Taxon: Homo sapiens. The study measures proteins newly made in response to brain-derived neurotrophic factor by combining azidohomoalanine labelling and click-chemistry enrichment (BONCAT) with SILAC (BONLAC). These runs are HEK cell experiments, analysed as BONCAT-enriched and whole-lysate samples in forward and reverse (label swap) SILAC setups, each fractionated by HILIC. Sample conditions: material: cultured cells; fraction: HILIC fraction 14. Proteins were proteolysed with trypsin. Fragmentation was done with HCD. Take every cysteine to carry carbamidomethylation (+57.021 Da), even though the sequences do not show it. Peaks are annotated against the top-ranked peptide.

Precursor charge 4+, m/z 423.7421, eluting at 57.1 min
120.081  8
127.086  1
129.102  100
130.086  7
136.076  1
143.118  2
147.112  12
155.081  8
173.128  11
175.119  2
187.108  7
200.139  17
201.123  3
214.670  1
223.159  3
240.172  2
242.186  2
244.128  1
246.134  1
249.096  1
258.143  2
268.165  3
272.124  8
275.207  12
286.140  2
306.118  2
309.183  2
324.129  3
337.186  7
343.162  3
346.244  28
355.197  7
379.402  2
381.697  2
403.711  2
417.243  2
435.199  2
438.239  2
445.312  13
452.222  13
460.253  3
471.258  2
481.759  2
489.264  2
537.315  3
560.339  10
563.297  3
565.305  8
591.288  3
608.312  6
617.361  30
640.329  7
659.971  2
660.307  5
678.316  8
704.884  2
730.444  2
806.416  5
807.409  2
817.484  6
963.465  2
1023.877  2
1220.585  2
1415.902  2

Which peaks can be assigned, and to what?
127.09 = int PG-CO, 129.10 = a(1), 130.09 = y(1)-NH3, 147.11 = y(1), 155.08 = int PG, 173.13 = int LS-CO, 200.14 = int AK, 201.12 = int LS, 223.16 = y(4)^2+, 258.14 = int GLS, 268.17 = b(2)-NH3, 272.12 = int GDV, 275.21 = y(2), 286.14 = int IGD, 306.12 = int GEH-H2O, 309.18 = y(6)^2+, 324.13 = int GEH, 343.16 = int GDVA, 346.24 = y(3), 355.20 = int PGLS, 381.70 = b(7)^2+, 438.24 = b(8)^2+, 445.31 = y(4), 452.22 = int KGEH, 471.26 = b(4), 481.76 = b(9)^2+, 560.34 = y(5), 591.29 = b(5)-NH3, 608.31 = b(5), 617.36 = y(6), 730.44 = y(7), 817.48 = y(8)

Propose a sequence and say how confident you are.
[+43.0058]-IKGEHPGLSIGDVAKK 99%